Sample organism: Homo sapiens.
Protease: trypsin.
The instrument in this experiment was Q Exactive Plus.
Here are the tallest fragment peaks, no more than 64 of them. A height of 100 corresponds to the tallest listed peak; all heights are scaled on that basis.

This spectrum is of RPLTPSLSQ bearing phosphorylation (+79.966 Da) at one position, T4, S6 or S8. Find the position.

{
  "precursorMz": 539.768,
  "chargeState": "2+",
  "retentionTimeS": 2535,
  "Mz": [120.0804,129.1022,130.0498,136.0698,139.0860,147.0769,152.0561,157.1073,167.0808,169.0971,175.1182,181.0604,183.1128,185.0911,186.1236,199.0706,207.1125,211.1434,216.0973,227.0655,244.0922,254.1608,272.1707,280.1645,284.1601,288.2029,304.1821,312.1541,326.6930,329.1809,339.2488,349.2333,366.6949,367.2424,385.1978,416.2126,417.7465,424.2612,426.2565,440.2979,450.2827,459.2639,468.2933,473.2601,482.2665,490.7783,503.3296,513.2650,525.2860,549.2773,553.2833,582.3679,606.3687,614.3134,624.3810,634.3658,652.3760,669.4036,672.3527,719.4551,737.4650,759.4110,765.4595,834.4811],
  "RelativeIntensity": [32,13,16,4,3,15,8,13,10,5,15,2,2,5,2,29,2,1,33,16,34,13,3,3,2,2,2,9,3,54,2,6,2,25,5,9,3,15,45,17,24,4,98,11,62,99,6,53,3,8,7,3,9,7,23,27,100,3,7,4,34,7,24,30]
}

The location is S8: RPLTPSLS[Phospho]Q. Compatible with b6^2+ at 326.6930, b6 at 652.3760 and b7 at 765.4595: S8. Not compatible: S6. S8 accounts for b4 at 468.2933, b6 at 652.3760 and b7 at 765.4595, which T4 cannot do.

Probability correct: 99%
Peak labels: 147.0769 [y1], 254.1608 [b2], 367.2424 [b3], 468.2933 [b4], 652.3760 [b6], 326.6930 [b6^2+], 765.4595 [b7], 130.0498 [y1-NH3], 216.0973 [y2-H3PO4], 329.1809 [y3-H3PO4], 416.2126 [y4-H3PO4], 513.2650 [y5-H3PO4], 614.3134 [y6-H3PO4], 349.2333 [b3-H2O], 450.2827 [b4-H2O], 634.3658 [b6-H2O], 834.4811 [b8-H3PO4], 417.7465 [b8-H3PO4^2+], 339.2488 [a3], 440.2979 [a4], 624.3810 [a6], 737.4650 [a7], 490.7783 [prec-H3PO4^2+], 167.0808 [int(PS-H2O)], 185.0911 [int(PS)], 211.1434 [int(PL)]